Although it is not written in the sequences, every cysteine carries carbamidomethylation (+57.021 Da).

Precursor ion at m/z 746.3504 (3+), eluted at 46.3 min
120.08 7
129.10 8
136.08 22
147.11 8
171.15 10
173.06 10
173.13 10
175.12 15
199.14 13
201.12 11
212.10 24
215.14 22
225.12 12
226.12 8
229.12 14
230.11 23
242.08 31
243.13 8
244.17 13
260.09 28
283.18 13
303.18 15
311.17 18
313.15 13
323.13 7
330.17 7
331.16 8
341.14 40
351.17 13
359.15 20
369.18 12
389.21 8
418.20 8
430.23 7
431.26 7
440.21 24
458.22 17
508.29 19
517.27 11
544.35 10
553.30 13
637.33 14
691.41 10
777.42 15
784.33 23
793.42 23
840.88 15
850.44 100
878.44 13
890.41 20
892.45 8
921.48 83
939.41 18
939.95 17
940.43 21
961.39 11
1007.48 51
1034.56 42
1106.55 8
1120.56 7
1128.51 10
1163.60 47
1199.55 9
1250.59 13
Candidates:
* DGSVVVLGYTDAVGSDQYNQK with a sodium ion in place of a proton (+21.982 Da); the site is not settled, 90%
Annotation: 129.10: y1-H2O; 136.08: imm. Y; 147.11: y1; 173.06: b2; 242.08: b3-H2O; 260.09: b3; 331.16: a4; 341.14: b4-H2O; 359.15: b4; 389.21: y3; 430.23: a5; 440.21: b5-H2O; 458.22: b5; 784.33: y14++; 840.88: y15++; 890.41: y16++; 939.41: y8; 939.95: y17++; 1128.51: b11; 1199.55: b12

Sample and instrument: The digesting enzyme was trypsin. Instrument: Q Exactive (fragmentation by HCD).